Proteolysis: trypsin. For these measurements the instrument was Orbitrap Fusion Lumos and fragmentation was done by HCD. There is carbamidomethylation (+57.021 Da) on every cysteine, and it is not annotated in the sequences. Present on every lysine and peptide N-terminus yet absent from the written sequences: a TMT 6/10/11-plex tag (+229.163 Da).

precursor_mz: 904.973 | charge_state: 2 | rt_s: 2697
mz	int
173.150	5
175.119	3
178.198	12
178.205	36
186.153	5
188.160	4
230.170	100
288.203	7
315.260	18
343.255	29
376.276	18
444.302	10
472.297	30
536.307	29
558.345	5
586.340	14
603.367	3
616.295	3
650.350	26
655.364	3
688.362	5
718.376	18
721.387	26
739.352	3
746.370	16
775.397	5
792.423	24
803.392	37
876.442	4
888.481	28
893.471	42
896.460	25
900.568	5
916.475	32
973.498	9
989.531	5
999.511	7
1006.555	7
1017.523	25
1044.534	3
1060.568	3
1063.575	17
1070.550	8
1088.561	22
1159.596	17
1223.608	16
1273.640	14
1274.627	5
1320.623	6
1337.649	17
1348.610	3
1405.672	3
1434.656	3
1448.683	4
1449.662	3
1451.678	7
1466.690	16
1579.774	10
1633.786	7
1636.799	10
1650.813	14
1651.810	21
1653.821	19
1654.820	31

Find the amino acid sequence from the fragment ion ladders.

The precursor is at m/z 904.973, its charge is 2+, and its neutral mass is 1807.931 Da.

y ladder, starting at 19.018 for water plus a proton, read from the C-terminus:
y1 376.276: +357.258 = K(+229.16)
y2 536.307: +160.031 = C(+57.02)
y3 650.350: +114.043 = N
y4 721.387: +71.037 = A
y5 792.423: +71.036 = A
y6 893.471: +101.048 = T
y7 1006.555: +113.084 = L/I
y8 1063.575: +57.020 = G
y9 1223.608: +160.033 = C(+57.02)
y10 1337.649: +114.041 = N
y11 1466.690: +129.041 = E
MH+ - last y ion: 342.25 = L/I with the terminal +229.16

With a proton (1.007) as the starting point, the b ladder from the N-terminus reads:
b1 343.255: +342.248 = L/I with the terminal +229.16
b2 472.297: +129.042 = E
b3 586.340: +114.043 = N
b4 746.370: +160.030 = C(+57.02)
b5 803.392: +57.022 = G
b6 916.475: +113.083 = L/I
b7 1017.523: +101.048 = T
b8 1088.561: +71.038 = A
b9 1159.596: +71.035 = A
b10 1273.640: +114.044 = N
From the last b ion up to MH+ less water: 517.29 = possibly C(+57.02) + K(+229.16) (order not shown)

Matched to LENCGITAANCK, 1807.933 Da calc. These steps cannot tell L from I.

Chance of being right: 99%
Interpreted peaks:
* 376.276 = y1
* 536.307 = y2
* 650.350 = y3
* 721.387 = y4
* 792.423 = y5
* 893.471 = y6
* 1006.555 = y7
* 1063.575 = y8
* 1223.608 = y9
* 1337.649 = y10
* 1466.690 = y11
* 343.255 = b1
* 472.297 = b2
* 586.340 = b3
* 746.370 = b4
* 803.392 = b5
* 916.475 = b6
* 1017.523 = b7
* 1088.561 = b8
* 1159.596 = b9
* 1273.640 = b10
* 775.397 = y5-NH3
* 876.442 = y6-NH3
* 989.531 = y7-NH3
* 1320.623 = y10-NH3
* 1448.683 = y11-H2O
* 1449.662 = y11-NH3
* 999.511 = b7-H2O
* 1070.550 = b8-H2O
* 315.260 = a1
* 444.302 = a2
* 558.345 = a3
* 718.376 = a4
* 888.481 = a6
* 1060.568 = a8
* 896.460 = parent-NH3(2+)
* 230.170 = tag ion